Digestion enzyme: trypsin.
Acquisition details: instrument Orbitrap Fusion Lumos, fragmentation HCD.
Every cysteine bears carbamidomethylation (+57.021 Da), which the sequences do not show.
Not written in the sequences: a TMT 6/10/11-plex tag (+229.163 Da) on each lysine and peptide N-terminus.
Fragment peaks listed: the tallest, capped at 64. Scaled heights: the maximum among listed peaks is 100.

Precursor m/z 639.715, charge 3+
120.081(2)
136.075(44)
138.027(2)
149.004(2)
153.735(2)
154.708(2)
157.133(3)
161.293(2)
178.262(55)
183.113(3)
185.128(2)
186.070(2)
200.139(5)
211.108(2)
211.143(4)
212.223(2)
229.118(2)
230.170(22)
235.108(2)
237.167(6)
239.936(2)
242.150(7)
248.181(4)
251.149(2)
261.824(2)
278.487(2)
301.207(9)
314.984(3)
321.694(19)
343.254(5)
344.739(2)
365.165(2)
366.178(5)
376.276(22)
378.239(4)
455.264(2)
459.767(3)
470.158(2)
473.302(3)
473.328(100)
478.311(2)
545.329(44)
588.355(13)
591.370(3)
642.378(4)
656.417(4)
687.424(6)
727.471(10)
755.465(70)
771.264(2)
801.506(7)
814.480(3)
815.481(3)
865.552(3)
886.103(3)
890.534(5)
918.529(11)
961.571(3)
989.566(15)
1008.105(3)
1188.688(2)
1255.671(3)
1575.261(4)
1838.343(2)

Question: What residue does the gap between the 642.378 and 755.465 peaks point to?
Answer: For a gap of 113.087, the match is leucine or isoleucine (L/I), with residue mass 113.084.

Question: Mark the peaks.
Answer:
mz,ion
376.276,y1 +K
473.328,y2 +P
237.167,y2²⁺
588.355,y3 +D
687.424,y4 +V
815.481,y5 +Q
301.207,b1 +A
545.329,b3 +PF
642.378,b4 +P
755.465,b5 +L
918.529,b6 +Y
989.566,b7 +A
727.471,a5
890.534,a6
961.571,a7
157.133,int(AL-CO)
185.128,int(AL)
211.143,int(PL)
235.108,int(YA)
242.150,int(LQ)
455.264,int(PFPL)
120.081,imm. F
136.075,imm. Y
230.170,intact tag

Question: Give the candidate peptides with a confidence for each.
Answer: APFPLYALQVDPK
Reliability: almost certain
Next best: nothing close

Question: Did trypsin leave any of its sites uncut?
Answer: Count: 0.

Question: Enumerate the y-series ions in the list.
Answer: y1, y2, y3, y4 and y5.

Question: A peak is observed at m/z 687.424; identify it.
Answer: The annotation at m/z 687.424 is y4, which stands for the last 4 residues (VDPK), charge 1+.